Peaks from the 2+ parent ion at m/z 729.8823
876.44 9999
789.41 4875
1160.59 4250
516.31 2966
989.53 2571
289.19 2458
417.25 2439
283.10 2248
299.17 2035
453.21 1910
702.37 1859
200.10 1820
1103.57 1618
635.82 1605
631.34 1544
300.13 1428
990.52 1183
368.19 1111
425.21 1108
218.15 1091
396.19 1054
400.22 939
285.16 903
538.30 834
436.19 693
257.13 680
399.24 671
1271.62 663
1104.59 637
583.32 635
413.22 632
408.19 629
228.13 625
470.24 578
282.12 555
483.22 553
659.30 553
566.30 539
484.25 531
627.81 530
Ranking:
- VAQGNLSSADVQAAK | secure, 99%
Mods: none; Matched intensity: 72%; Bonds covered: 11 of 14; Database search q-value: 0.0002; Precursor neutral mass: 1457.750 Da
Marked peaks:
m/z 218.15: y2+
m/z 289.19: y3+
m/z 299.17: b3+
m/z 300.13: QGN internal
m/z 400.22: y4-NH3+
m/z 417.25: y4+
m/z 453.21: b5-NH3+
m/z 470.24: b5+
m/z 516.31: y5+
m/z 566.30: b6-NH3+
m/z 583.32: b6+
m/z 631.34: y6+
m/z 635.82: y13-H2O++
m/z 702.37: y7+
m/z 789.41: y8+
m/z 876.44: y9+
m/z 989.53: y10+
m/z 1103.57: y11+
m/z 1160.59: y12+
m/z 1271.62: y13-NH3+

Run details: Sample origin: Rattus norvegicus. For digestion, trypsin was used. Instrument: Q Exactive HF-X.